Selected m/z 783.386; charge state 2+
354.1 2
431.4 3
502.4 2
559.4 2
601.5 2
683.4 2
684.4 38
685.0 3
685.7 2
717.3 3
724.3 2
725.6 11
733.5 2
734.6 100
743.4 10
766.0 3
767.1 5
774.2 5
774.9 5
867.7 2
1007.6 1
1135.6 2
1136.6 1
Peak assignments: y4+ (559.4); b4+ (502.4); b5+ (601.5); b8+ (1007.6); y7-H3PO4+ (867.7); b6-H3PO4+ (684.4); p-H3PO4++ (734.6)
Matches:
#1 [+229.1629]-SGGAVT[+79.9663]PQQQQR: confident
Modifications: a TMT 6/10/11-plex tag on the N-terminus and phosphorylation on T6; Molecular formula: C58[13C]4H106N20[15N]O24P; Monoisotopic mass: 1564.7562 Da; Matched intensity: 71%; Bond coverage: 3 of 11; From protein: Adenylate cyclase type 5 (Adcy5, P84309); Position in protein: 57-68; Taxon: Mus musculus

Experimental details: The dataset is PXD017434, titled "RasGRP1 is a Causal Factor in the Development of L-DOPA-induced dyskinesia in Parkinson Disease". Organism of origin: Mus musculus. Experimental condition: material: striatum; treatment: L-DOPA; extract: phosphopeptide enrichment (Fe-NTA). For digestion, trypsin was used. These are CID spectra acquired on Orbitrap Fusion. Fragment tolerance: 0.5 m/z.